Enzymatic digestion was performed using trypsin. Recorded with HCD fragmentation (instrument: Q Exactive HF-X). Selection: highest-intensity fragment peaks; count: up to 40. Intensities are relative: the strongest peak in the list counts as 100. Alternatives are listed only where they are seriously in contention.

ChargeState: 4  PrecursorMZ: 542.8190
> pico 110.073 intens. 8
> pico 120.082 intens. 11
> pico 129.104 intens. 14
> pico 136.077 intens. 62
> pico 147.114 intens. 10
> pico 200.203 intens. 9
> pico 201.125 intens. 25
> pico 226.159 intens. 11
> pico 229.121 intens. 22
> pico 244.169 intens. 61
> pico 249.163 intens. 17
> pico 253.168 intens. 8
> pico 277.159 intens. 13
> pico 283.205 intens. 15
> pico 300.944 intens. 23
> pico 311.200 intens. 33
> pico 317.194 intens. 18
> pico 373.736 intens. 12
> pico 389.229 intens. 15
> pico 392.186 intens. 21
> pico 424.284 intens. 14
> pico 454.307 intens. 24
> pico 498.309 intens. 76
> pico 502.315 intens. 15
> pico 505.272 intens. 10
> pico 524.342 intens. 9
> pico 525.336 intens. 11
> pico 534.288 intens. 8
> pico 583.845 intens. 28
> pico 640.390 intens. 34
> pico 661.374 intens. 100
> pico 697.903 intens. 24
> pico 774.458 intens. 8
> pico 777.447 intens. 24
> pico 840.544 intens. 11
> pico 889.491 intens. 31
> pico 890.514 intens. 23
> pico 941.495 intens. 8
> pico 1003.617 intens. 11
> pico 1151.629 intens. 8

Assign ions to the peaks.
  110.073 immonium H
  129.104 y1-H2O
  136.077 immonium Y
  147.114 y1
  201.125 internal-LD-CO
  226.159 y2-H2O
  229.121 internal-LD
  244.169 y2
  249.163 internal-YL-CO
  253.168 b2-NH3
  277.159 internal-YL
  389.229 y6^2
  392.186 internal-LDY
  454.307 y4
  498.309 b4
  502.315 y8^2
  505.272 internal-LDYL
  534.288 internal-IHWP
  583.845 y9^2
  640.390 y5
  661.374 b5
  697.903 y11^2
  774.458 b6
  777.447 y6
  889.491 b7
  1003.617 y8

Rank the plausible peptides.
LRLDYLDLYLIHWPLPK, 0.99

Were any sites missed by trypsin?
1 missed, following R2.

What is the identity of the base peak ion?
Peak at m/z 661.374, assigned b5: the first 5 residues (LRLDY), charge 1+.